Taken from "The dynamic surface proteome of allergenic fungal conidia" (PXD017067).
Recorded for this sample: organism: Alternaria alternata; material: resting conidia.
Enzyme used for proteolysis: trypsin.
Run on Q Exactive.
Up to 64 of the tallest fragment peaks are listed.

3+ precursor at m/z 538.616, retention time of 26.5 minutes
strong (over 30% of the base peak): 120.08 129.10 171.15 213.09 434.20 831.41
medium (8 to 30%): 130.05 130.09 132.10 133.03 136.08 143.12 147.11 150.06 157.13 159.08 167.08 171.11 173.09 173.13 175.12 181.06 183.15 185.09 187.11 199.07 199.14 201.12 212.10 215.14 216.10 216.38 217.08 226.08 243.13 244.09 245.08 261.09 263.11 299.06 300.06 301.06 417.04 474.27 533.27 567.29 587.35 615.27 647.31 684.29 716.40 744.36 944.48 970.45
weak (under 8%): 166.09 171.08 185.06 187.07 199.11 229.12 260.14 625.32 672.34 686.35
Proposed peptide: VVPDMKLSPNVGSDR - high, 99%
Modified residues: none
Elemental formula: C68H116N20O23S
Monoisotopic mass: 1612.8243 Da
Observed mass: 1612.826 Da
Residues whose order the peaks leave open: P3-K6, L7-S8, G12-D14
Ion assignments: {"y1": 175.12, "y4": 434.20, "y5": 533.27, "y6": 647.31, "y7": 744.36, "y9": 944.48, "b2": 199.14, "a2": 171.15, "internal PDMKLS": 672.34}